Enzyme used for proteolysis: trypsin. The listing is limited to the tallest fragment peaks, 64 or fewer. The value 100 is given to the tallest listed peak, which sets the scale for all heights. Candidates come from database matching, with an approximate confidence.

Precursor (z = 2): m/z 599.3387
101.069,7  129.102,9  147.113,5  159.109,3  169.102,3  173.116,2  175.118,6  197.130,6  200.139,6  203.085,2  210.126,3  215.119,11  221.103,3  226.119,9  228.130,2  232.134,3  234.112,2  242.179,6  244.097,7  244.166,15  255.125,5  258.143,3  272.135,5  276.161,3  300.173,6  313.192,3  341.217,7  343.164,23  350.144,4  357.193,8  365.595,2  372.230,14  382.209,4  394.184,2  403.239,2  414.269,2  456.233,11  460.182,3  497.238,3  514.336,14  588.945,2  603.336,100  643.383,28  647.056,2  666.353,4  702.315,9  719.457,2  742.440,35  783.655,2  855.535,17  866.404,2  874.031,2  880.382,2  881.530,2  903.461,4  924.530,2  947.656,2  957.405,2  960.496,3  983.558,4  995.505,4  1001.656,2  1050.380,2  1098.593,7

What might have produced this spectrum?
VDQLVEAAKPK
Chance of being right: 0.99
Other possibilities: none close

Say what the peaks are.
m/z 742.440: y7
m/z 643.383: y6
m/z 343.164: b3
m/z 855.535: y8
m/z 244.166: y2
m/z 514.336: y5
m/z 456.233: b4
m/z 129.102: y1-18
m/z 101.069: imm(Q)
m/z 1098.593: y10
m/z 341.217: int. QLV
m/z 147.113: y1
m/z 983.558: y9
m/z 666.353: b6-18
m/z 313.192: y6-18(2+)

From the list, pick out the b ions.
b3 and b4.

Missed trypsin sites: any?
No, none.